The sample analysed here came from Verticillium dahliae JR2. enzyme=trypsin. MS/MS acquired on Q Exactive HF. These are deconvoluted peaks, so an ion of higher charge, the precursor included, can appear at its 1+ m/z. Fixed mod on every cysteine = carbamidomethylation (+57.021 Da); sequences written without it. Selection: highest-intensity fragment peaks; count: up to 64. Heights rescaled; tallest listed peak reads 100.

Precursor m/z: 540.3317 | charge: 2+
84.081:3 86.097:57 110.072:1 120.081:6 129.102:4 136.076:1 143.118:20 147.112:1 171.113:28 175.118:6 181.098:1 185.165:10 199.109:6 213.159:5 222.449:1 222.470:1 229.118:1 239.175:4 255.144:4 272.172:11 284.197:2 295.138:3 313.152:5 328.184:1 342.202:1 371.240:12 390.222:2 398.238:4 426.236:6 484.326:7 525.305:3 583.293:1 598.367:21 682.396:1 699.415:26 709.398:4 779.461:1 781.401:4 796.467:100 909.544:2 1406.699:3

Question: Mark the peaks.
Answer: 175.118 is y1 +R | 272.172 is y2 +P | 371.240 is y3 +V | 484.326 is y4 +I | 598.367 is y5 +N | 699.415 is y6 +T | 796.467 is y7 +P | 909.544 is y8 +L | 171.113 is b2 +GL | 284.197 is b3 +L | 255.144 is y2-NH3 | 390.222 is y7-NH3^2 | 143.118 is a2 | 181.098 is internal PT-H2O | 185.165 is internal IV-CO | 199.109 is internal PT | 213.159 is internal IV | 295.138 is internal PTN-H2O | 313.152 is internal PTN | 426.236 is internal LPTN | 525.305 is internal PTNIV | 86.097 is immonium L/I

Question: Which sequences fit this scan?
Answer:
1. GLLPTNIVPR (0.99)